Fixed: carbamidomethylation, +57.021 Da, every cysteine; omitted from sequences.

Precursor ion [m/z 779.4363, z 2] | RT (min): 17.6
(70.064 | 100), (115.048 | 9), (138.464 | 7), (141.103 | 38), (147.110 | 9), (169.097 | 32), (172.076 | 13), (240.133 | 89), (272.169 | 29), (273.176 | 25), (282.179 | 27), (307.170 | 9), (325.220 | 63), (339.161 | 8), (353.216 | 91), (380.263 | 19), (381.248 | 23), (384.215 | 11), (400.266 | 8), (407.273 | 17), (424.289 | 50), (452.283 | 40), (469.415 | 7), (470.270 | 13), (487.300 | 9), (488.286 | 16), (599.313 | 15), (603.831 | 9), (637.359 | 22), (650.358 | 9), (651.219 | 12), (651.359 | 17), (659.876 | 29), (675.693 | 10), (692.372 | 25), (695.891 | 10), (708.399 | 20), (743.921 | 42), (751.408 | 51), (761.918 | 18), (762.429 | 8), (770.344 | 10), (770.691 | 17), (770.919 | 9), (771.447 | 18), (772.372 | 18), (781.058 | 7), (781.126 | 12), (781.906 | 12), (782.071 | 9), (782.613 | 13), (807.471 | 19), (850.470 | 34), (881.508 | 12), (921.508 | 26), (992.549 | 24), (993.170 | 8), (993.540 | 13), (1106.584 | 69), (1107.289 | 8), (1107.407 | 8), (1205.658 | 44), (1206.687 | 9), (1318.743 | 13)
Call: GPQLLSAAVAYSKPR [70%]
Identified fragments: {"70.064": "imm. P", "272.169": "y2", "692.372": "b14++", "470.270": "y4-NH3", "487.300": "y4", "650.358": "y5", "770.919": "parent-NH3++", "400.266": "y3"}

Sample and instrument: The proteins were cleaved with trypsin. Fragmented by CID.